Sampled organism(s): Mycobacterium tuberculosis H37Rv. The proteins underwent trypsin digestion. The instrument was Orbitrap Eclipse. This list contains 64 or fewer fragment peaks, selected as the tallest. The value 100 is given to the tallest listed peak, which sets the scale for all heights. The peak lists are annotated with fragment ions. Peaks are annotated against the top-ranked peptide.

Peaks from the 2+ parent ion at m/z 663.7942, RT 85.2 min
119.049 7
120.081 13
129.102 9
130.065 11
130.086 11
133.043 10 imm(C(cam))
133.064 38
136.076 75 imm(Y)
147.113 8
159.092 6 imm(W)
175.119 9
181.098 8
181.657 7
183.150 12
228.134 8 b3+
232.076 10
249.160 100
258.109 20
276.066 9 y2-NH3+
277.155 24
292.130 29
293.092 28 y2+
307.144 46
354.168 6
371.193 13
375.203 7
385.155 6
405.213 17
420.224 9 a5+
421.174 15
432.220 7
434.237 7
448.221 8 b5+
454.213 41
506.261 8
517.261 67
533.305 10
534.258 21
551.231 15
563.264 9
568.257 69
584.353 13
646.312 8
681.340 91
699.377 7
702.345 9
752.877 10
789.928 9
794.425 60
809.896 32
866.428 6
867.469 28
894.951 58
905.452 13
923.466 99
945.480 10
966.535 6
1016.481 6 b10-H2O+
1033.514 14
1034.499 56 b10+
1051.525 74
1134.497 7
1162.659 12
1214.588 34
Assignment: LGGGYIDTWAC(+57.02)N, 0.90
PTMs: carbamidomethylation on C11
Monoisotopic mass: 1325.5710 Da
Share of listed intensity explained: 14%
Backbone bonds with an ion: 3 of 11
Protein: Protein Rv1269c (Rv1269c, P9WM45)
Residues: 113-124
Species: Mycobacterium tuberculosis
Neutral mass: 1325.574 Da
Order taken from the database: L1-G3, G4-Y5, I6-A10, C11-N12
Likely co-fragmented peptide: IYQEIINFC(+57.02)K/2 at m/z 664.34, with 147.11 is y1+, 277.16 is b2+, 307.14 is y2+, 405.21 is b3+, 454.21 is y3+, 534.26 is b4+, 568.26 is y4+, 681.34 is y5+, 794.43 is y6+, 923.47 is y7+, 1051.53 is y8+, 1214.59 is y9+